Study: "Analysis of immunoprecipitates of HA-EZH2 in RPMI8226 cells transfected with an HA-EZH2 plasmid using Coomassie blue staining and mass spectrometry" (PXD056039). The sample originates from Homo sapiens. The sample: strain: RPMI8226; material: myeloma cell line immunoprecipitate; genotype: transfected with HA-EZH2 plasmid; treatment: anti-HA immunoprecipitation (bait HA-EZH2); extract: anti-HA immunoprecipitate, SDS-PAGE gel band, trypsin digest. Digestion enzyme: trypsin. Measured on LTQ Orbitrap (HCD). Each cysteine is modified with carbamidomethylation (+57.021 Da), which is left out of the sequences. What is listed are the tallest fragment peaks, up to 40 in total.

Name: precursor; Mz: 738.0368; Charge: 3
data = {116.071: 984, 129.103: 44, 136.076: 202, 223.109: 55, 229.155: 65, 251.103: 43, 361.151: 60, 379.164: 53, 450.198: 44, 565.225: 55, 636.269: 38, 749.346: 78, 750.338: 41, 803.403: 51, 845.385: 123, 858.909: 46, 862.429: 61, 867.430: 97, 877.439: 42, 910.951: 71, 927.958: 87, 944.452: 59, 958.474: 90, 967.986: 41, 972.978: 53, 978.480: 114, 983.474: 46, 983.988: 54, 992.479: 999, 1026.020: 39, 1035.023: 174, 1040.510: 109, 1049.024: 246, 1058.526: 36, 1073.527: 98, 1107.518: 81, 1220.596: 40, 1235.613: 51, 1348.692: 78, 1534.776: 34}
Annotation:
116.071: y1
229.155: y2
1073.527: y9
251.103: b2
379.164: b3
450.198: b4
565.225: b5
636.269: b6
749.346: b7
877.439: b8
1040.510: b9
862.429: b15++
927.958: b16++
992.479: b17++
1049.024: b18++
361.151: b3-H2O
983.474: b17-H2O++
223.109: a2
136.076: immonium Y
Candidate sequences:
- YSQADALKYVGIEREMEIP (almost certain, 99%)
Modified residues: none | Chemical formula: C98H154N24O32S | Calculated mass: 2211.0882 Da | Precursor mass error: +0.2 ppm | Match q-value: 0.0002 | From protein: Histone-lysine N-methyltransferase EZH2 (EZH2, Q15910) | Measured neutral mass: 2211.089 Da | Stretches of unproven order: Y1-S2, G11-E15